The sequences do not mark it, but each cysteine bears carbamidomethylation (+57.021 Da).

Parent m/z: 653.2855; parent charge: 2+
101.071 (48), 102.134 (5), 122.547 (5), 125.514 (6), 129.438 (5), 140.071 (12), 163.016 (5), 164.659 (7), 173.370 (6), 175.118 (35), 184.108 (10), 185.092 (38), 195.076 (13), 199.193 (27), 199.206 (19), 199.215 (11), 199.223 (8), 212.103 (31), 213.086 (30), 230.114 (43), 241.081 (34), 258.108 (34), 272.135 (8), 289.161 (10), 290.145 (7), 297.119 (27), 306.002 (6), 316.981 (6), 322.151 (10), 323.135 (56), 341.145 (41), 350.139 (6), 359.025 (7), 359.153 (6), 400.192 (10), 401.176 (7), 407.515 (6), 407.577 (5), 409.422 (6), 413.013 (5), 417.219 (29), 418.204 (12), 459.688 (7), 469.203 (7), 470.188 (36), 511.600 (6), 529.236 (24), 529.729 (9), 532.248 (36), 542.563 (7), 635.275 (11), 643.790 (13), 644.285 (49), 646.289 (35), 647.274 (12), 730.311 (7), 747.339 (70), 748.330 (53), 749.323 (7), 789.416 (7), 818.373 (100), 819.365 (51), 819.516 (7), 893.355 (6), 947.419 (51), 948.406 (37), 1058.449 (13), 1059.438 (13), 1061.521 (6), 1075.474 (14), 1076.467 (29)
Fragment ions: {"101.07": "a1", "175.12": "y1", "212.10": "b2-H2O", "213.09": "b2-NH3", "230.11": "b2", "272.14": "y2-NH3", "289.16": "y2", "341.15": "b3-H2O", "359.15": "b3", "400.19": "y3-NH3", "401.18": "y7-NH3 2+", "417.22": "y3", "470.19": "b4-H2O", "529.73": "y9-H2O 2+", "532.25": "y4", "644.29": "prec-H2O 2+", "646.29": "y5", "730.31": "y6-NH3", "747.34": "y6", "818.37": "y7", "947.42": "y8", "1058.45": "y9-H2O", "1059.44": "y9-NH3", "1076.47": "y9"}
Suggested sequence: QTQ[Deamidated]EATNDQNR (prob. 75%) / QTQEATN[Deamidated]DQNR (prob. 15%)
Same sequence; the site is what is uncertain.

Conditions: Species: Homo sapiens. Conditions of this sample: material: saliva; clinical group: healthy; fraction: 7. Digestion of the proteins employed trypsin. The data were collected using HCD fragmentation.